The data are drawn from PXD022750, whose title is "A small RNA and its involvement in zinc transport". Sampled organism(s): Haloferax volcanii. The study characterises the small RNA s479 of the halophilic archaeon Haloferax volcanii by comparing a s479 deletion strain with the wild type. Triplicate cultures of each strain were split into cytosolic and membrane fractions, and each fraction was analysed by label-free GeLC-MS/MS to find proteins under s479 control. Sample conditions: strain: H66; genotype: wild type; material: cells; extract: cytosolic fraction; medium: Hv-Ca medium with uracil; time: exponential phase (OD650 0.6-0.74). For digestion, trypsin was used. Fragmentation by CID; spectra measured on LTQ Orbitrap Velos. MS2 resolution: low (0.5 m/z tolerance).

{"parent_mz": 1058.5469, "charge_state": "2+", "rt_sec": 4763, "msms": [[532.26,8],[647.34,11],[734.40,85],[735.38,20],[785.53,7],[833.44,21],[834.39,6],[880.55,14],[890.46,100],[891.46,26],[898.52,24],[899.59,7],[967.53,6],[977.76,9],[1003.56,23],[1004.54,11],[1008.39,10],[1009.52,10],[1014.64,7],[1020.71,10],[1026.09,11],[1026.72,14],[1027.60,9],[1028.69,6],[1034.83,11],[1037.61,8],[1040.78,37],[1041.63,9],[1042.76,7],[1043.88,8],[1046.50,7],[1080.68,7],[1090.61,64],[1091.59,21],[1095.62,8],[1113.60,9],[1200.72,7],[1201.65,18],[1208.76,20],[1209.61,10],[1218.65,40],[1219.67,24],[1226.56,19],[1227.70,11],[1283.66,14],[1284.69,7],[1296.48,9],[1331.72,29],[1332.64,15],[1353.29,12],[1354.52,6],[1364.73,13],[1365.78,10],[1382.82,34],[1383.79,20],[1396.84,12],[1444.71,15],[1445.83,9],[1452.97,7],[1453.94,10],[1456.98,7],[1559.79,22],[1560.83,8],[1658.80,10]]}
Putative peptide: TQEVVDLLQSLGVSDDIER, high, 99%
Modified residues: none
Molecular formula: C89H150N24O35
Error: +4.6 ppm
Protein: Large ribosomal subunit protein uL4 (rpl4, A0A8T5C0P7)
Position in protein: 151-169
Organism: Haloferax volcanii
Measured neutral mass: 2115.079 Da
Order taken from the database: T1-V4, D16-R19
Identified fragments:
- y4, 532.26
- y5, 647.34
- y6, 734.40
- y6 isotope, 735.38
- b7, 785.53
- y7, 833.44
- y7 isotope, 834.39
- b8-H2O, 880.55
- y8, 890.46
- y8 isotope, 891.46
- b8, 898.52
- b8 isotope, 899.59
- y9, 1003.56
- y9 isotope, 1004.54
- b9-NH3, 1009.52
- b9, 1026.72
- b9 isotope, 1027.60
- y10, 1090.61
- y10 isotope, 1091.59
- b10-H2O, 1095.62
- b10, 1113.60
- y11-H2O, 1200.72
- y11-NH3, 1201.65
- b11-H2O, 1208.76
- b11-H2O isotope, 1209.61
- y11, 1218.65
- y11 isotope, 1219.67
- b11, 1226.56
- b11 isotope, 1227.70
- b12, 1283.66
- b12 isotope, 1284.69
- y12, 1331.72
- y12 isotope, 1332.64
- b13-H2O, 1364.73
- b13, 1382.82
- b13 isotope, 1383.79
- y13, 1444.71
- y13 isotope, 1445.83
- y14, 1559.79
- y14 isotope, 1560.83
- y15, 1658.80